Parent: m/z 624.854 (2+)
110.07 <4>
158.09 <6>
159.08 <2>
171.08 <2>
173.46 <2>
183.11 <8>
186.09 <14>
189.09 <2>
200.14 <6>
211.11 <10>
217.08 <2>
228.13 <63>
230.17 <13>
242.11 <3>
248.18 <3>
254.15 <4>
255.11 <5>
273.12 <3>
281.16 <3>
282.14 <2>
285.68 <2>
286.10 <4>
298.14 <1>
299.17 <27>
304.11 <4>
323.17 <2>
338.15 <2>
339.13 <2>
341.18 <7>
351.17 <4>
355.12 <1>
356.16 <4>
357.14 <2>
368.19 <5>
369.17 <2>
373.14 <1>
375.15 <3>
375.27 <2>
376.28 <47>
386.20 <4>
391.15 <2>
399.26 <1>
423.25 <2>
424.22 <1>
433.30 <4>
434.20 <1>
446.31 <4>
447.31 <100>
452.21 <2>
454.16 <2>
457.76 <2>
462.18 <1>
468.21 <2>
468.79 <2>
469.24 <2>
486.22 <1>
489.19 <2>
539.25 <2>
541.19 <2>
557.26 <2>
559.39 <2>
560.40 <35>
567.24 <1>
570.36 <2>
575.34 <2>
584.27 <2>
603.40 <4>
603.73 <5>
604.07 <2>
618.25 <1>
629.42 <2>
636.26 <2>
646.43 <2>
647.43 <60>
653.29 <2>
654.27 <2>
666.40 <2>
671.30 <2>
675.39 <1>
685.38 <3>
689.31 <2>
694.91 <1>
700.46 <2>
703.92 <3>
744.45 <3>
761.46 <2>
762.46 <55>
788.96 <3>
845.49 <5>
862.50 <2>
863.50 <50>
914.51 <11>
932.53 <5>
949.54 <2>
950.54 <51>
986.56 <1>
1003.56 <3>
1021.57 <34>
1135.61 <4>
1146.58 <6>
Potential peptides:
- INASTDSLAK[TMT6plex] | 0.99
Formula: C50[13C]4H94N13[15N]O19 | Share of listed intensity explained: 81% | Cleavages seen: 9 of 9 | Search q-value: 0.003 | Protein: A-kinase anchor protein 4 (AKAP4, Q5JQC9) | Residues: 533-542 | Protein's organism: Homo sapiens | Residues the ladder does not order: none
Peak labels: 158.09 NA-28 internal | 159.08 AS internal | 171.08 ST-18 internal | 186.09 NA internal | 189.09 ST internal | 200.14 a2 | 211.11 b2-17 | 217.08 TD internal | 228.13 b2 | 230.17 intact tag | 255.11 NAS-18 internal | 273.12 NAS internal | 281.16 b3-18 | 282.14 b3-17 | 286.10 STD-18 internal | 299.17 b3 | 304.11 STD internal | 368.19 b4-18 | 369.17 b4-17 | 375.15 ASTD internal | 376.28 y1 | 386.20 b4 | 391.15 STDS internal | 423.25 y6-18^2+ | 447.31 y2 | 469.24 b5-18 | 560.40 y3 | 584.27 b6-18 | 629.42 y4-18 | 647.43 y4 | 671.30 b7-18 | 689.31 b7 | 744.45 y5-18 | 762.46 y5 | 845.49 y6-18 | 863.50 y6 | 932.53 y7-18 | 950.54 y7 | 1003.56 y8-18 | 1021.57 y8 | 1135.61 y9

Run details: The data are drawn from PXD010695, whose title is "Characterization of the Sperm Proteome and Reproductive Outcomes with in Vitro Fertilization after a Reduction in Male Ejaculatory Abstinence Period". Source species: Homo sapiens. Sample details: material: sperm from semen; clinical group: normal. Protease for the digest: trypsin. Data were collected with HCD fragmentation on Orbitrap Fusion.